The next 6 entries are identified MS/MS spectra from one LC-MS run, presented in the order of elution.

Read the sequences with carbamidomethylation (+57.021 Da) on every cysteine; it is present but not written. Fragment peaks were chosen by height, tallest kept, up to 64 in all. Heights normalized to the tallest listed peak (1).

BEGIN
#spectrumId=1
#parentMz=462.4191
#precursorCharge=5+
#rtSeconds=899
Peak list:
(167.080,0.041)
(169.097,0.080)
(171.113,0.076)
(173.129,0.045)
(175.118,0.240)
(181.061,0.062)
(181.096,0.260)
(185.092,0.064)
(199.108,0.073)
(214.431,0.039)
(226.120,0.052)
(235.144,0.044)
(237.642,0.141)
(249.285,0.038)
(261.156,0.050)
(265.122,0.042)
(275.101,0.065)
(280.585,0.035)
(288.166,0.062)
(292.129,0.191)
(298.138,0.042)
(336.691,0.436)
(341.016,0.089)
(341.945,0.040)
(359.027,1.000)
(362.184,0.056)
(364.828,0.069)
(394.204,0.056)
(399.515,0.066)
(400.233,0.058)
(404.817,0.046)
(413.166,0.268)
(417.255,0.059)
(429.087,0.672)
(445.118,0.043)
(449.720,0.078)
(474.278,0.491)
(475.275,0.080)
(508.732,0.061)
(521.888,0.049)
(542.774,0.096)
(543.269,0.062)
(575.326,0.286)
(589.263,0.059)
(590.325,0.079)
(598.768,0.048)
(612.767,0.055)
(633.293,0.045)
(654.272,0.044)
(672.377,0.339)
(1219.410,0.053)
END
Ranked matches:
1. YQEEM(+15.99)KHYVPAEDPTGGGKR (fairly high)
Calculated mass: 2307.0590 Da | Bonds covered: 8 of 19 | From protein: HMG box domain-containing protein (PTTT1_LOCUS4182, A0A8J9TDQ7) | Observed mass: 2307.059 Da
Fragment ions: 169.10: int PA, 171.11: int PT-CO, 175.12: y_1, 181.10: int PT-H2O, 199.11: int PT, 237.64: y_5^2, 275.10: b_2-NH3, 288.17: y_6^2, 292.13: b_2, 298.14: int PAE, 336.69: y_7^2, 362.18: y_11^3, 394.20: y_8^2, 400.23: y_4-NH3, 413.17: int PAED, 417.26: y_4, 449.72: y_9-H2O^2, 474.28: y_5, 542.77: y_11^2, 575.33: y_6, 612.77: b_9^2, 672.38: y_7

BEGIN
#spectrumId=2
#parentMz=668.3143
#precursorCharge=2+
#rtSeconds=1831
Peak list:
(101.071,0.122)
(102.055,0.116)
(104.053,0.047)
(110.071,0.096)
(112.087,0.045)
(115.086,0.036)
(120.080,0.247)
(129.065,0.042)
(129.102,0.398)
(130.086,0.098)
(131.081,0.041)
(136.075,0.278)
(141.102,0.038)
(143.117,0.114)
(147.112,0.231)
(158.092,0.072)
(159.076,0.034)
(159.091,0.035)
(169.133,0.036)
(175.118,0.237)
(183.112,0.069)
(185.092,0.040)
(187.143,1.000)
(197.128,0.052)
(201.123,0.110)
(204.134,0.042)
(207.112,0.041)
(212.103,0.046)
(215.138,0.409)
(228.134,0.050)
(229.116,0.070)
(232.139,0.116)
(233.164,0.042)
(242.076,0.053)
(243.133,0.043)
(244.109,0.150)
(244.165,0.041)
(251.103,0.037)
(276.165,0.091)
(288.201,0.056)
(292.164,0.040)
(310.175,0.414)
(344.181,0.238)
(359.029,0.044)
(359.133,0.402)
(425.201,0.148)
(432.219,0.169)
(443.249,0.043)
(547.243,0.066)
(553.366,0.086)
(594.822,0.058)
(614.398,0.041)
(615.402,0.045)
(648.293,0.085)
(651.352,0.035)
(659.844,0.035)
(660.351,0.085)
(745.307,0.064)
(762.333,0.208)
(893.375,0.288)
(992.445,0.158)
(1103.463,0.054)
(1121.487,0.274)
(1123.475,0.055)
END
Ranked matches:
1. TIEVMNTDAEGR (high)
Calculated mass: 1334.6136 Da | Bonds covered: 9 of 11 | From protein: Cytosol aminopeptidase domain-containing protein (PTTT1_LOCUS52134, A0A8J9XCY1) | Observed mass: 1334.614 Da
Fragment ions: 102.06: Imm-E, 104.05: Imm-M, 112.09: Imm-R-NH3, 158.09: y_1-NH3, 175.12: y_1, 187.14: a_2, 197.13: b_2-H2O, 201.12: int EV-CO, 215.14: b_2, 229.12: int EV, 232.14: y_2, 243.13: int IE, 344.18: b_3, 432.22: y_4, 443.25: b_4, 547.24: y_5, 648.29: y_6, 745.31: y_7-NH3, 762.33: y_7, 893.38: y_8, 992.45: y_9, 1121.49: y_10

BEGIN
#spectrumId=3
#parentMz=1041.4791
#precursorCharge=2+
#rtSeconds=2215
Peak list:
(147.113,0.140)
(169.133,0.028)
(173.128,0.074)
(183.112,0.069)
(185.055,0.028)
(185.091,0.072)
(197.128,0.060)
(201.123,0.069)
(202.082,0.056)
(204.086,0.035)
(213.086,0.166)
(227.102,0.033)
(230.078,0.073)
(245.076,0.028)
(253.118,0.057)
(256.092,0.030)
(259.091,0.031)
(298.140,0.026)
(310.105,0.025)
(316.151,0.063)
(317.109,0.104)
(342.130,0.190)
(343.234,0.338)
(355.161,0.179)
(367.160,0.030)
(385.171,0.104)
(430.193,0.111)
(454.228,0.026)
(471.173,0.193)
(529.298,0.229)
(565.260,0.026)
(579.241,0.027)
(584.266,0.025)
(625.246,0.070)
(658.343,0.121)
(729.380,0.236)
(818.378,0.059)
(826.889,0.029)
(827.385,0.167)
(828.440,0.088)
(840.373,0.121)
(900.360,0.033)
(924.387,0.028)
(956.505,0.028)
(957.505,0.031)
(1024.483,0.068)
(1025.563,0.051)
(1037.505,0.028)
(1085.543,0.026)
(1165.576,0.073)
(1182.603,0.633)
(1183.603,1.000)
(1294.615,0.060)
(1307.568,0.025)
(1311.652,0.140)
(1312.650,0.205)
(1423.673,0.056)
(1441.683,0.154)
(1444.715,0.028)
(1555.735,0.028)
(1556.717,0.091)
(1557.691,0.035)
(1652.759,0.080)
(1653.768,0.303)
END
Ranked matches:
1. LSDNPDEEPEQVAEGEPVK (high)
Calculated mass: 2080.9437 Da | Bonds covered: 13 of 18 | From protein: Gelsolin-like domain-containing protein (PTTT1_LOCUS46914, A0A8J9TCT6) | Observed mass: 2080.944 Da
Fragment ions: 147.11: y_1, 169.13: int PV-CO, 173.13: a_2, 183.11: b_2-H2O, 185.09: int PD-CO, 197.13: int PV, 201.12: b_2, 202.08: int DN-CO, 213.09: int PD, 227.10: int EP, 230.08: int DN, 245.08: int DE, 259.09: int EE, 298.14: b_3-H2O, 316.15: b_3, 317.11: int SDN, 342.13: int PDE, 343.23: y_3, 355.16: int PEQ, 430.19: b_4, 454.23: int PEQV, 471.17: int PDEE, 529.30: y_5, 625.25: b_6-NH3, 658.34: y_6, 729.38: y_7, 818.38: y_15-NH3^2, 826.89: y_15^2, 828.44: y_8, 900.36: b_8, 956.51: y_9, 957.51: y_9 M+1, 1085.54: y_10, 1165.58: y_11-NH3, 1182.60: y_11, 1294.62: y_12-NH3, 1311.65: y_12, 1312.65: y_12 M+1, 1423.67: y_13-NH3, 1652.76: y_15

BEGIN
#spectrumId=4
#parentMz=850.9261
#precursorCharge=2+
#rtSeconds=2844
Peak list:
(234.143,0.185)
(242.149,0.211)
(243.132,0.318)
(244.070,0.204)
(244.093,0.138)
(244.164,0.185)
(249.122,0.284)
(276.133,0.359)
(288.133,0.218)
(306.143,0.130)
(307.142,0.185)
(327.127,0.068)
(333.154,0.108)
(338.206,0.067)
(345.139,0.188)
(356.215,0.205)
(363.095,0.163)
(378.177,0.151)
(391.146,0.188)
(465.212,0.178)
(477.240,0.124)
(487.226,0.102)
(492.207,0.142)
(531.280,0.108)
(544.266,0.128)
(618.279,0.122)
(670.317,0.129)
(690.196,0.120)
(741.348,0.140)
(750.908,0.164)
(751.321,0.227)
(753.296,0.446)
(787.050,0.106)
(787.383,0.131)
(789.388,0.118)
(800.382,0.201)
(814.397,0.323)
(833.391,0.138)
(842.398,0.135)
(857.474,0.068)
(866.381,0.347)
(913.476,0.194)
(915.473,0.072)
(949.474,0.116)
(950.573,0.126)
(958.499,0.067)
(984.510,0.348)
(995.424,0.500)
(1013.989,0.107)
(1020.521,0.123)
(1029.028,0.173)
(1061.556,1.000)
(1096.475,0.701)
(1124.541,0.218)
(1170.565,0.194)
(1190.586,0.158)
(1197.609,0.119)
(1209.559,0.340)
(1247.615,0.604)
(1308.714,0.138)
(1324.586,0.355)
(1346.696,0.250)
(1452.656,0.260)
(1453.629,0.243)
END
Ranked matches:
1. VMCLNVAVGNVGQDPK (fairly high)
Calculated mass: 1699.8386 Da | Bonds covered: 8 of 15 | From protein: Ribosomal protein (PTTT1_LOCUS25626, A0A8J9X2Z5) | Observed mass: 1699.838 Da
Fragment ions: 244.16: y_2, 391.15: b_3, 544.27: y_5, 618.28: b_5, 814.40: y_8, 842.40: precursor-NH3^2, 913.48: y_9, 984.51: y_10, 1197.61: y_12

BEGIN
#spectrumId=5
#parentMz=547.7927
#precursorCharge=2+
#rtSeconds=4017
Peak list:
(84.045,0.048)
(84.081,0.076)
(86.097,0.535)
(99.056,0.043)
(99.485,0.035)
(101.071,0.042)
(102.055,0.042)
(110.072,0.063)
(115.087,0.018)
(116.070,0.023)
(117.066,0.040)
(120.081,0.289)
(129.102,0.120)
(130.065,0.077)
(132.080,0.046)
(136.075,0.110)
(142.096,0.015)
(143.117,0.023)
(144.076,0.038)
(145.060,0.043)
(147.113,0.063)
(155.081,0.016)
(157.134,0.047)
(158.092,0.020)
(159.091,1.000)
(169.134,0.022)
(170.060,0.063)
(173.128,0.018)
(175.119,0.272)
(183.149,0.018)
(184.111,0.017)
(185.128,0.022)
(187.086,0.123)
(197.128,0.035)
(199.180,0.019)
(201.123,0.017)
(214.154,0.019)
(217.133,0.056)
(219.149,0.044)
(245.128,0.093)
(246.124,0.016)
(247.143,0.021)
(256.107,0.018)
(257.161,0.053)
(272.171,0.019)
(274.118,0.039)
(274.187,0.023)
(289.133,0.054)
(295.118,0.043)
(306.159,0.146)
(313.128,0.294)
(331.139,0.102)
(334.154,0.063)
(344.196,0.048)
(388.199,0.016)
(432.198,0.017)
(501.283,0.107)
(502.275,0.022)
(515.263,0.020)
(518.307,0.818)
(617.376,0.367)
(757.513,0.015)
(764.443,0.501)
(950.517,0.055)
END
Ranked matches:
1. GSWFVPFVR (high)
Calculated mass: 1093.5709 Da | Bonds covered: 6 of 8 | From protein: Fatty acid hydroxylase domain-containing protein (PTTT1_LOCUS46091, A0A8J9X7I6) | Observed mass: 1093.571 Da
Fragment ions: 117.07: a_2, 120.08: Imm-F, 145.06: b_2, 158.09: y_1-NH3, 159.09: Imm-W, 169.13: int VP-CO, 175.12: y_1, 197.13: int VP, 217.13: int PF-CO, 219.15: int FV-CO, 245.13: int PF, 246.12: int SW-CO, 247.14: int FV, 256.11: int SW-H2O, 257.16: y_2-NH3, 274.12: int SW, 274.19: y_2, 306.16: int WF-CO, 313.13: b_3-H2O, 331.14: b_3, 334.15: int WF, 344.20: int FVP, 501.28: y_4-NH3, 518.31: y_4, 617.38: y_5, 764.44: y_6, 950.52: y_7

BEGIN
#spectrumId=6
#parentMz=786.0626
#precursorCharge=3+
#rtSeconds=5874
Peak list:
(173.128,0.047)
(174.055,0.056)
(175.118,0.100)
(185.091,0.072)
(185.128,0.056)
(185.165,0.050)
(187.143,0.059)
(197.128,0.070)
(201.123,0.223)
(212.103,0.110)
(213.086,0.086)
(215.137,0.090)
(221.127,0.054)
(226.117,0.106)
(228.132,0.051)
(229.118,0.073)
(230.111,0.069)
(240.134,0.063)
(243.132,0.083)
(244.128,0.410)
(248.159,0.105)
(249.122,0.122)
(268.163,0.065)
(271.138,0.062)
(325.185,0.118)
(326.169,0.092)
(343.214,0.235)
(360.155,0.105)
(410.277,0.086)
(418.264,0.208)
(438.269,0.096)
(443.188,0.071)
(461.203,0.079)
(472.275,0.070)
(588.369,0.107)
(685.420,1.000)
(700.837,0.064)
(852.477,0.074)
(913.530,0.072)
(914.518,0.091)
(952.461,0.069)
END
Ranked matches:
1. ETFTFETLMDDLEVPGLGLTK (fairly high)
Calculated mass: 2355.1556 Da | Bonds covered: 5 of 20 | From protein: Uncharacterized protein (PTTT1_LOCUS10866, A0A8J9X0C9) | Observed mass: 2355.166 Da
Fragment ions: 187.14: int TL-CO, 197.13: int VP, 201.12: y_4-NH3^2, 213.09: b_2-H2O, 215.14: int TL, 221.13: int TF-CO, 228.13: int GLG, 229.12: int DL, 243.13: int LE, 248.16: y_2, 249.12: int TF, 268.16: int PGL, 325.19: int PGLG, 326.17: int EVP, 343.21: y_7^2, 360.16: b_3-H2O, 418.26: y_4, 438.27: int PGLGL, 461.20: b_4-H2O, 588.37: y_6, 685.42: y_7, 913.53: y_9

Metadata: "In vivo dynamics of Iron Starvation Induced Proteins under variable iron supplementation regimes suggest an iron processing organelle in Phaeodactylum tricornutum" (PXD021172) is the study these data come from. The sample material stems from Phaeodactylum tricornutum. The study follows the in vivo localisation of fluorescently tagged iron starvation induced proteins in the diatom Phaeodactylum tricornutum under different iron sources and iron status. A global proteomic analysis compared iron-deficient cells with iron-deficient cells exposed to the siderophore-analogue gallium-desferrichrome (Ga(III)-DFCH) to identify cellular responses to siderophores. Conditions of this sample: material: cells. The protein sample was treated with trypsin for digestion. The spectra were recorded on Q Exactive Plus.